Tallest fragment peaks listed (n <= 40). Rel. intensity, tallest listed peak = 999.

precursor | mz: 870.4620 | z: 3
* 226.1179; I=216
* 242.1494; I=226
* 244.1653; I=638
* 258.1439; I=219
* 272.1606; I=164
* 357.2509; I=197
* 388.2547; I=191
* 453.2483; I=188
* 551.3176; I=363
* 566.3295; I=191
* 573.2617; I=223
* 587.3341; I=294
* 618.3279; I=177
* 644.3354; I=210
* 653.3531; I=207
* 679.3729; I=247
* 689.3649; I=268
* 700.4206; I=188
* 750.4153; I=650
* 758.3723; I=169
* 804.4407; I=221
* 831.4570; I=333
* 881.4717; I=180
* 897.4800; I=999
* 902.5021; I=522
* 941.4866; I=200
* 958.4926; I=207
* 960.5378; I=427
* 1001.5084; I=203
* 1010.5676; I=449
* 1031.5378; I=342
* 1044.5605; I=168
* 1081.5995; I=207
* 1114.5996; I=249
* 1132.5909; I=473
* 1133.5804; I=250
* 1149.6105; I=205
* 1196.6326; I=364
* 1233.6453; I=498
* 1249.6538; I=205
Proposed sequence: SALQFAASVGSLMITTEAMITELPK
How sure: 90%
Not ruled out: nothing close
Elemental formula: C115H193N27O37S2 | Error: +5.7 ppm | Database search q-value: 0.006 | Neutral mass: 2608.364 Da
Ion assignments: y2 (244.1653); y3 (357.2509); y5 (587.3341); y6 (700.4206); y7 (831.4570); y8 (902.5021); y9 (1031.5378); y11 (1233.6453); b3 (272.1606); b6 (618.3279); b7 (689.3649); b12 (1132.5909); b8-H2O (758.3723); b11-H2O (1001.5084); b12-H2O (1114.5996); internal ASV (258.1439)

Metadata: Cells grown in liquid culture; proteins loaded on SP3 beads, reduced, alkylated and trypsin-digested; peptides analysed by shotgun LC-MS/MS on a Q Exactive HF. Conditions of this sample: organism: unclassified Chromatiaceae bacterium; strain: isolate SS13; material: cells. The digestion used trypsin. The spectra were recorded on Q Exactive HF.